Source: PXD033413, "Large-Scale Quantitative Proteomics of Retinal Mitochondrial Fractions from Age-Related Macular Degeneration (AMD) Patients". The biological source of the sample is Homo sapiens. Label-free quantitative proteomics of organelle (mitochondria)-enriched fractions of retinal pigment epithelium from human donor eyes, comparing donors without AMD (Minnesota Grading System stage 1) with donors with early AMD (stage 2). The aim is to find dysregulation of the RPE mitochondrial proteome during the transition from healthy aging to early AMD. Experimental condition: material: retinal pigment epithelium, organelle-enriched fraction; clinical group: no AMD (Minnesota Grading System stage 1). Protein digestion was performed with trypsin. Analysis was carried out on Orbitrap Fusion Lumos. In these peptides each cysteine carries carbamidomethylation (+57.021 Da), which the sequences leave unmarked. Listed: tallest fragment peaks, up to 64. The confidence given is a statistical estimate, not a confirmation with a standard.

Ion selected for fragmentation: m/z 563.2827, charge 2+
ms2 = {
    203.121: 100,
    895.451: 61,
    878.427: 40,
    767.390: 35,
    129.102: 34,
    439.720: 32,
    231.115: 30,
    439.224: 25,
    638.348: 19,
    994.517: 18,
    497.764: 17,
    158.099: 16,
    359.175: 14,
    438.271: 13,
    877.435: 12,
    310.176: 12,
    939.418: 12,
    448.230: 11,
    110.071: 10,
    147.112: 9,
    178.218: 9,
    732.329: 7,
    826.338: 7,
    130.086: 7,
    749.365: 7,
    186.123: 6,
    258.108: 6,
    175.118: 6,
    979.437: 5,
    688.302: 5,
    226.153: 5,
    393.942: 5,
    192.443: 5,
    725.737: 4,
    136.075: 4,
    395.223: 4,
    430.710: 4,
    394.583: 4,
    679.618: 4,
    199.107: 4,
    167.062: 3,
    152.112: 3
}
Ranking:
- MVQEAEKYK [99%]
Molecular formula: C49H80N12O16S | Error: -2.4 ppm | Share of listed intensity explained: 79% | Backbone bonds with an ion: 7 of 8 | Residues the ladder does not order: A5-E6
Matched peaks:
y1-H2O	129.102
y1-NH3	130.086
imm Y	136.075
y1	147.112
a2	203.121
b2	231.115
internal QE	258.108
y2	310.176
b3	359.175
y3	438.271
y7-H2O(2+)	439.224
y7-NH3(2+)	439.720
y7(2+)	448.230
y8(2+)	497.764
y5	638.348
b6	688.302
y6	767.390
y7-H2O	877.435
y7-NH3	878.427
y7	895.451
y8	994.517